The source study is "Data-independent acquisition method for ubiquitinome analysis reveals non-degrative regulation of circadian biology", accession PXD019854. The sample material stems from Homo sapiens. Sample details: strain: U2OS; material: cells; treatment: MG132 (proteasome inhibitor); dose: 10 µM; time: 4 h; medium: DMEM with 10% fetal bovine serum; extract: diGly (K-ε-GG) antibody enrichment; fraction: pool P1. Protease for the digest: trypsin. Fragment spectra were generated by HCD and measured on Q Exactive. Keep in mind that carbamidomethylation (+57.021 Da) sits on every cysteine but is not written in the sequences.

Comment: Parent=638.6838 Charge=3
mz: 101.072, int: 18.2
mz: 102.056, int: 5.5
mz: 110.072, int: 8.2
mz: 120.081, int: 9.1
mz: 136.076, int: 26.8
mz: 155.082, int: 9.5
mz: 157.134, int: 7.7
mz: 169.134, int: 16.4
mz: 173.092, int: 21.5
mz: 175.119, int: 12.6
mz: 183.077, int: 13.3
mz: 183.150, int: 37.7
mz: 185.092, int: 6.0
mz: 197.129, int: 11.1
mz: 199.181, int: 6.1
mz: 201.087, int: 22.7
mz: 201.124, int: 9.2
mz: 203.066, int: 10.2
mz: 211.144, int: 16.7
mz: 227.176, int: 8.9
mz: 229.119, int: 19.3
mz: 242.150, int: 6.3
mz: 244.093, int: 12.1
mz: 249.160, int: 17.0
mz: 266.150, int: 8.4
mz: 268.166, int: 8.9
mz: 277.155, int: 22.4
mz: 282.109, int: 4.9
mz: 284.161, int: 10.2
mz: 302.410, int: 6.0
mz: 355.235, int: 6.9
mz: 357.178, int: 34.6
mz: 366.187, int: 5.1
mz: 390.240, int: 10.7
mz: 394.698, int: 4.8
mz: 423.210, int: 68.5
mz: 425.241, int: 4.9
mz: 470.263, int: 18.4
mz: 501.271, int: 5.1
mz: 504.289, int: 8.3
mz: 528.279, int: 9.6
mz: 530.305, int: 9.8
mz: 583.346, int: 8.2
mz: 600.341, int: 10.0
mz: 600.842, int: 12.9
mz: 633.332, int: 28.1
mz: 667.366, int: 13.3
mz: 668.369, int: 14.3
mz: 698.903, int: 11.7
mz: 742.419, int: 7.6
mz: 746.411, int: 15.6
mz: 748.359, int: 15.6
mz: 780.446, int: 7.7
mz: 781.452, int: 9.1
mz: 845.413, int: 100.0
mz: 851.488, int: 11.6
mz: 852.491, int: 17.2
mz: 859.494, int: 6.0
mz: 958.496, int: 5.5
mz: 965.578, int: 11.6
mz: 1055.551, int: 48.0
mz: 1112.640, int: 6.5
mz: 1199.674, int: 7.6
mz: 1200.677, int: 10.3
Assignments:
y1 +R	175.119
y3 +K[GG]S	504.289
y4 +E	633.332
y5 +D	748.359
y6 +P	845.413
y6²⁺	423.210
y7 +L	958.496
y8 +P	1055.551
y8²⁺	528.279
b2 +LD	229.119
b3 +Q	357.178
b4 +L	470.263
b5 +I	583.346
b6 +Y	746.411
b7 +I	859.494
a2	201.124
int. IP-CO	183.150
int. LI-CO	199.181
int. IP	211.144
int. LI	227.176
int. QL	242.150
int. DQ	244.093
int. IY-CO	249.160
int. IY	277.155
int. QLI	355.235
int. LIY	390.240
immonium Q	101.072
immonium E	102.056
immonium Y	136.076
Match: LDQLIYIPLPDEK[GG]SR (confidence 99%)
Backbone bonds with an ion: 12 of 14
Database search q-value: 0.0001
Organism: Homo sapiens
Observed mass: 1913.030 Da